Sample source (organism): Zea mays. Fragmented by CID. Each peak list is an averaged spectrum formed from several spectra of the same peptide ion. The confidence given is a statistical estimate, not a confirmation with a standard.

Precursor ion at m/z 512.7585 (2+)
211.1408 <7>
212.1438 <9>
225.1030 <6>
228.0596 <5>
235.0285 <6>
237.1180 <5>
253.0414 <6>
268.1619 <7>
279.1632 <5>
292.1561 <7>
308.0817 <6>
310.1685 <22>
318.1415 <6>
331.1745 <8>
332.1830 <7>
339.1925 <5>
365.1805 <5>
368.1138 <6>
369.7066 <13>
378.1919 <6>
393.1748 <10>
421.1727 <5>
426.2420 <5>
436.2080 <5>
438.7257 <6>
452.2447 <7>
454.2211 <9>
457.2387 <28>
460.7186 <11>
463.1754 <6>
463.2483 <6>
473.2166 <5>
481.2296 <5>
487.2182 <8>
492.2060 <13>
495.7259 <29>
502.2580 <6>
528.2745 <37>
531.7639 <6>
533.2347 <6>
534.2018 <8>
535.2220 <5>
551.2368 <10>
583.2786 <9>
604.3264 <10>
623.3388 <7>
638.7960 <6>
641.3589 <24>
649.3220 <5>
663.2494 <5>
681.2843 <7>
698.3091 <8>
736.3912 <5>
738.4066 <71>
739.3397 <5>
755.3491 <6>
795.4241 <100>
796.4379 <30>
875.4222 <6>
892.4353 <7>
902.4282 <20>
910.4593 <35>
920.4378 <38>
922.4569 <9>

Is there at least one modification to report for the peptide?
No.

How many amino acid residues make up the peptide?
9 residues long.

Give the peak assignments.
310.17 = y_2, 457.24 = y_3, 528.27 = y_4, 641.36 = y_5, 738.41 = y_6, 369.71 = y_6^2, 795.42 = y_7, 910.46 = y_8, 292.16 = y_2-H2O, 892.44 = y_8-H2O, 551.24 = b_6-NH3, 698.31 = b_7-NH3, 211.14 = PL internal, 268.16 = GPL internal, 339.19 = GPLA internal, 796.44 = y_7 isotope

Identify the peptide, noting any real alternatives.
NDGPLAFYK
Est. probability: 99%